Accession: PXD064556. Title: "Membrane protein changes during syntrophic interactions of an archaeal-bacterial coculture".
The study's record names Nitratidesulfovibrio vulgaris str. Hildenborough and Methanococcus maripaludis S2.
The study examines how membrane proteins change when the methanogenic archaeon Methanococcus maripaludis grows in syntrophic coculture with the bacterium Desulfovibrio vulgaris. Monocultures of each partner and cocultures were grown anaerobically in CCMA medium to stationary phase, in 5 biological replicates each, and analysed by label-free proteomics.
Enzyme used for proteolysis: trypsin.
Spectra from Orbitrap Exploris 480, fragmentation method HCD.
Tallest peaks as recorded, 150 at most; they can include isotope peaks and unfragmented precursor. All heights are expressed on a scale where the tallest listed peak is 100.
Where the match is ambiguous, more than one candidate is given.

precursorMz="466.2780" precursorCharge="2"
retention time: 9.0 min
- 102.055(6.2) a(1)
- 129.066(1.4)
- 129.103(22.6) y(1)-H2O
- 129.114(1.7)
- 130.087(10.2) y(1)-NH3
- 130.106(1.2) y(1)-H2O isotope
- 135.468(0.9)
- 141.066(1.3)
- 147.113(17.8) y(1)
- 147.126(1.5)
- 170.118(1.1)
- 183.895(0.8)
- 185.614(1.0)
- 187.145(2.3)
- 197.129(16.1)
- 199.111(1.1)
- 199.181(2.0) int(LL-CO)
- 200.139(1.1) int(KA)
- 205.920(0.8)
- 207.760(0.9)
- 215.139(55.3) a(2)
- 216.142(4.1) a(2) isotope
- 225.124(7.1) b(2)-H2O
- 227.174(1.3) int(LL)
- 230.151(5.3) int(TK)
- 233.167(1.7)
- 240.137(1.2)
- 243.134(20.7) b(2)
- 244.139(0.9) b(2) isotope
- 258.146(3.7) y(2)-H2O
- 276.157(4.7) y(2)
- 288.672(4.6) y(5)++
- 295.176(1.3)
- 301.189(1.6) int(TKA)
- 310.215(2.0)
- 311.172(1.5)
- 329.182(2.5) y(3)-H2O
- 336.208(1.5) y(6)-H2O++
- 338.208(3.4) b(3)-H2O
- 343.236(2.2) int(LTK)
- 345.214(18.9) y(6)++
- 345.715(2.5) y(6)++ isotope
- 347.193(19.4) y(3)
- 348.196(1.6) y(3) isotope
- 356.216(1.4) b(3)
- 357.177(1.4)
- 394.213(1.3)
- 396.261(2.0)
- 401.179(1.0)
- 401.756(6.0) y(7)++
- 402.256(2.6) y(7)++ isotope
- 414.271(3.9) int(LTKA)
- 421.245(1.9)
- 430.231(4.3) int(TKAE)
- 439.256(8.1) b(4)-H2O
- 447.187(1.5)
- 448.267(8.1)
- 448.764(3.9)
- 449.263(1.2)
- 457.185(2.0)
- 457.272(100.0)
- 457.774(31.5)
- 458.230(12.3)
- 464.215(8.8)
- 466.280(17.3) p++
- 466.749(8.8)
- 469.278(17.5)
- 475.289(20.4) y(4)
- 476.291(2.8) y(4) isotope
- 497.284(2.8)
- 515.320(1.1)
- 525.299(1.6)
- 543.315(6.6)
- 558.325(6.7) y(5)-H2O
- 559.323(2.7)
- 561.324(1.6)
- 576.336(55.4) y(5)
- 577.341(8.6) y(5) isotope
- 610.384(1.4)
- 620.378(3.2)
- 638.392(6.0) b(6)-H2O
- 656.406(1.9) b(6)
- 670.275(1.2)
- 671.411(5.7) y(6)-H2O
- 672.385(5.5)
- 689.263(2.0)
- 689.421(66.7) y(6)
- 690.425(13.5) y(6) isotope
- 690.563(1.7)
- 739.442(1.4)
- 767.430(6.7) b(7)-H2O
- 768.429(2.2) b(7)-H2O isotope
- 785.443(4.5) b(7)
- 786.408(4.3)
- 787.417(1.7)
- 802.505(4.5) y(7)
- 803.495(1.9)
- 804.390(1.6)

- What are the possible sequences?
  ELLTKAEK (confident, 99%)

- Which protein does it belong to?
  Small ribosomal subunit protein eS19 (rps19e, Q6M0W2, Methanococcus maripaludis), residues 108 to 115.

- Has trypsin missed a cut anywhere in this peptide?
  Yes: after K5 (1 in all).

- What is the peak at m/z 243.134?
  Ion: b(2). m/z: 243.134. Corresponds to the first 2 residues (EL), charge 1+.

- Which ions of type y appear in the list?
  y1, y2, y3, y4, y5, y6 and y7.